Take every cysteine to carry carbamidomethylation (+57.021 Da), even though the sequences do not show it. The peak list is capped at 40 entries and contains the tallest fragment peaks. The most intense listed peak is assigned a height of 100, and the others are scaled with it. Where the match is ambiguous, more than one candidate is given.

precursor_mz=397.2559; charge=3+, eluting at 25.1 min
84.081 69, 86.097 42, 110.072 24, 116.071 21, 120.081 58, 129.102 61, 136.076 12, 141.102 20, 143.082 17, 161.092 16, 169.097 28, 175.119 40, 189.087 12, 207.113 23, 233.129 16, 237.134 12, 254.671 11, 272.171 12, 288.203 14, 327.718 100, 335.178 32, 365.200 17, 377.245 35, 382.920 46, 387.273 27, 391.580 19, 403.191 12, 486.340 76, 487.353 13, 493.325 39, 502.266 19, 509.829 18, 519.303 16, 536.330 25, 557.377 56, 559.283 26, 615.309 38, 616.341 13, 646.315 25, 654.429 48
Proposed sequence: KK[Carbamyl]VHPAVVIR - 0.45; or K[Carbamyl]KVHPAVVIR - 0.25; or [Carbamyl]-KKVHPAVVIR - 0.10; or other - 0.20
The peaks do not settle the modification site.
Organism: Homo sapiens
Peak assignments, assuming the first:
175.119 y1
288.203 y2
387.273 y3
486.340 y4
557.377 y5
654.429 y6
327.718 y6(2+)
536.330 b4
519.303 b4-17
391.580 precursor-17(3+)
141.102 int. PA-28
169.097 int. PA
237.134 int. VH
84.081 imm K-17
86.097 imm L/I
110.072 imm H

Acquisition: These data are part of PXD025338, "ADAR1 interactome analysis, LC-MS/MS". The sample was prepared from Homo sapiens. The sample: strain: HEK-293T; material: cells. Protein cleavage by trypsin. Spectra were acquired by HCD fragmentation; the instrument was Q Exactive.